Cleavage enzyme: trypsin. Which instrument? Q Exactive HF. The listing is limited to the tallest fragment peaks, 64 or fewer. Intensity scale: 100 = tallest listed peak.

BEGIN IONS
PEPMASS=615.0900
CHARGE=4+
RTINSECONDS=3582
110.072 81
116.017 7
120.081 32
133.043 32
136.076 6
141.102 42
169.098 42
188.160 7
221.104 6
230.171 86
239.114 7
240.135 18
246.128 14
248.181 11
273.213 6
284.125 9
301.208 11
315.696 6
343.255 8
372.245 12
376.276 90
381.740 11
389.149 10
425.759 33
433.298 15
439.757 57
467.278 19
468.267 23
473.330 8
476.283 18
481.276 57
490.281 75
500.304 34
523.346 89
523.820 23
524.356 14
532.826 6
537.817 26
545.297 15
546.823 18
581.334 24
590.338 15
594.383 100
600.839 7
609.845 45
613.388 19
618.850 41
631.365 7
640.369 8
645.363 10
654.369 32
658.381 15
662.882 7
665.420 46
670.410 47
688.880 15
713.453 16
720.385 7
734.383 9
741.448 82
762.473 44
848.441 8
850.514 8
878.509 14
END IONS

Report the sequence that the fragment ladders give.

Taking the precursor at m/z 615.0900 with its charge of 4+, we get a neutral mass of 2456.331 Da.

Beginning at water plus a proton (19.018), read the y ions from the C-terminus:
y1 376.276: +357.258 = K(+229.16)
y2 523.346: +147.070 = F
y3 594.383: +71.037 = A
y4 665.420: +71.037 = A
y5 762.473: +97.053 = P
Beyond the last y ion, up to the whole peptide (MH+): 1694.87 = residues not identified by this step

From the N-terminus, the b series, with one proton (1.007) as its origin:
b1 301.208: +300.201 = A with the terminal +229.16
b2 372.245: +71.037 = A
b3 500.304: +128.059 = Q
b4 613.388: +113.084 = L/I
b5 670.410: +57.022 = G
b6 741.448: +71.038 = A
b7 878.509: +137.061 = H

Between the cleavages of b 878.509 and y 762.473, by the precursor mass: 817.36 = residues not identified by this step

Combined: [TMT6plex]-AAQLGAH<817.36>PAAFK[TMT6plex]. These steps give only the mass of each gap. Each L may be isoleucine.

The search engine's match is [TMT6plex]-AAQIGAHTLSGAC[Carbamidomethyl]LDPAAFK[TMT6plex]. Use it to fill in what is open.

TLSGAC[Carbamidomethyl]LD accounts for the 817.36 gap (calc. 817.364).
The whole peptide comes to 2456.325 Da, against 2456.331 measured.

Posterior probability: 99%
Matched peaks: 594.38 (y3), 376.28 (y1), 523.35 (y2), 230.17 (tag ion), 741.45 (b6), 110.07 (Imm-H), 490.28 (b8++), 481.28 (b8-H2O++), 439.76 (b7++), 670.41 (b5), 665.42 (y4), 609.85 (b11-H2O++), 762.47 (y5), 141.10 (internal-PA-CO), 169.10 (internal-PA), 618.85 (b11++), 500.30 (b3), 133.04 (Imm-C(cam)), 120.08 (Imm-F), 654.37 (b12++), 537.82 (b9-H2O++), 581.33 (b10-H2O++), 613.39 (b4), 546.82 (b9++), 240.14 (internal-PAA), 713.45 (a6), 590.34 (b10++), 878.51 (b7), 372.25 (b2), 301.21 (b1), 381.74 (y5++), 645.36 (b12-H2O++), 389.15 (internal-C[Carbamidomethyl]LD), 734.38 (b13++), 284.13 (internal-DPA), 848.44 (b15++), 850.51 (a7), 239.11 (internal-HT), 221.10 (internal-HT-H2O), 273.21 (a1)